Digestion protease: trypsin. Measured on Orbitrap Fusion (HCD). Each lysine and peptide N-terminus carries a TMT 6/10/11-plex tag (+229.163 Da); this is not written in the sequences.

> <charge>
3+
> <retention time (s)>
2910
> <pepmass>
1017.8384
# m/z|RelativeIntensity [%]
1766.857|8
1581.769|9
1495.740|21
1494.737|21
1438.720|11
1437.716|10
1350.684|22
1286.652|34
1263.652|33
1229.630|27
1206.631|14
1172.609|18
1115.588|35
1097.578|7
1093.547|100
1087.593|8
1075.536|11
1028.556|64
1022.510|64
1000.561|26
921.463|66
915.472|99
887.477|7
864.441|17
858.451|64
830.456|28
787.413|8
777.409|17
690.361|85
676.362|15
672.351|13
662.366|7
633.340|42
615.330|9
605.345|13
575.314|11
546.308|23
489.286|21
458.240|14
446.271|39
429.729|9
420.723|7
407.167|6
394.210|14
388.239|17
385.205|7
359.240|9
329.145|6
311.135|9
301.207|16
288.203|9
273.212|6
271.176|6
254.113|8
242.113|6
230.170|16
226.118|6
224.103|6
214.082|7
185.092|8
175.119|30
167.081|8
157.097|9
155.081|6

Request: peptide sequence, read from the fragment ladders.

Precursor: m/z 1017.8384; charge: 3+; neutral mass: 3050.493 Da.

The y series goes from the C-terminus, and its starting value is water plus a proton (19.018):
y1 175.119: +156.101 = R
y2 288.203: +113.084 = L/I
y3 359.240: +71.037 = A
y4 446.271: +87.031 = S
y5 575.314: +129.043 = E
y6 676.362: +101.048 = T
y7 777.409: +101.047 = T
y8 864.441: +87.032 = S
y9 921.463: +57.022 = G
y10 1022.510: +101.047 = T
y11 1093.547: +71.037 = A
y12 1206.631: +113.084 = L/I
y13 1263.652: +57.021 = G
y14 1350.684: +87.032 = S
y15 1437.716: +87.032 = S
y16 1494.737: +57.021 = G
y17 1581.769: +87.032 = S
Mass difference, last y ion to MH+: 1469.73 = a gap (residues unknown)

Beginning at a proton (1.007), read the b ions from the N-terminus:
b1 301.207: +300.200 = A with the terminal +229.16
b2 388.239: +87.032 = S
b3 489.286: +101.047 = T
b4 546.308: +57.022 = G
b5 633.340: +87.032 = S
b6 690.361: +57.021 = G
b7 787.413: +97.052 = P
b8 858.451: +71.038 = A
b9 915.472: +57.021 = G
b10 1028.556: +113.084 = L/I
b11 1115.588: +87.032 = S
b12 1172.609: +57.021 = G
b13 1229.630: +57.021 = G
b14 1286.652: +57.022 = G

Across the two ladders, b 1286.652 to the complement of y 1581.769: 184.09 = a mass that would fit P + S

What the steps support is ASTGSGPAGLSGGG<184.09>SGSSGLATGSTTESALR; they leave the rest open. Any L could be I.

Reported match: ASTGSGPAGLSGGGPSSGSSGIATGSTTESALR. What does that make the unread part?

184.09 = PS (calculated 184.085)
The peptide's calculated mass is 3050.496 Da.

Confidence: 99%
Assigned peaks: 1093.547 = y11, 915.472 = b9, 690.361 = b6, 921.463 = y9, 1022.510 = y10, 1028.556 = b10, 858.451 = b8, 633.340 = b5, 446.271 = y4, 1115.588 = b11, 1286.652 = b14, 1263.652 = y13, 175.119 = y1, 830.456 = a8, 1229.630 = b13, 1000.561 = a10, 546.308 = b4, 1350.684 = y14, 1495.740 = y16 M+1, 489.286 = b3, 1494.737 = y16, 1172.609 = b12, 864.441 = y8, 388.239 = b2, 777.409 = y7, 230.170 = cleaved tag, 301.207 = b1, 676.362 = y6, 1206.631 = y12, 672.351 = b6-H2O, 605.345 = a5, 1075.536 = y11-H2O, 1438.720 = y15 M+1, 575.314 = y5, 1437.716 = y15, 1581.769 = y17, 615.330 = b5-H2O, 359.240 = y3, 288.203 = y2, 157.097 = internal-PS-CO, 167.081 = internal-PS-H2O, 1087.593 = a11, 185.092 = internal-PS, 787.413 = b7, 662.366 = a6, 887.477 = a9, 1097.578 = b11-H2O, 224.103 = internal-SGP-H2O, 226.118 = internal-GPA, 155.081 = internal-GP, 242.113 = internal-SGP, 271.176 = y2-NH3, 273.212 = a1, 329.145 = internal-GPSS